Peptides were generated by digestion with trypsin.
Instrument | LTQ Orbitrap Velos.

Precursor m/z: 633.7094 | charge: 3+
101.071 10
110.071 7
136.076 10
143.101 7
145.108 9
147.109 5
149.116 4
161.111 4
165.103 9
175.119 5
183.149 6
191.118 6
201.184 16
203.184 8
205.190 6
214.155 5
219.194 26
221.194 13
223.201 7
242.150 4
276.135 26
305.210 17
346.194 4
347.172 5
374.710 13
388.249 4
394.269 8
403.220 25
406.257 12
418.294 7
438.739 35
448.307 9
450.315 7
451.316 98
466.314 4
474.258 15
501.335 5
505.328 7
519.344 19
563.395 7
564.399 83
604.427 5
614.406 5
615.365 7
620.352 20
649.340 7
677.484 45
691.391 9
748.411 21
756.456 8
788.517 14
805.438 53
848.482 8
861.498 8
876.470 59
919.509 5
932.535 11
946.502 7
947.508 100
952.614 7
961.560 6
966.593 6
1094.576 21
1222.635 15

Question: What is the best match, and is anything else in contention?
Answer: [+304.2054]-TVDAGGAAFQLLK[+304.2054]
Conf.: 99%

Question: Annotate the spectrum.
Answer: 101.071 immonium Q, 214.155 QL-CO internal, 242.150 QL internal, 276.135 FQ internal, 305.210 tag ion, 347.172 AFQ internal, 406.257 b1, 451.316 y1, 505.328 b2, 564.399 y2, 620.352 b3, 677.484 y3, 691.391 b4, 748.411 b5, 788.517 y4-NH3, 805.438 b6, 876.470 b7, 919.509 a8, 947.508 b8, 952.614 y5, 1094.576 b9, 1222.635 b10

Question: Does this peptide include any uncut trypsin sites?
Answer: Missed cleavages: none.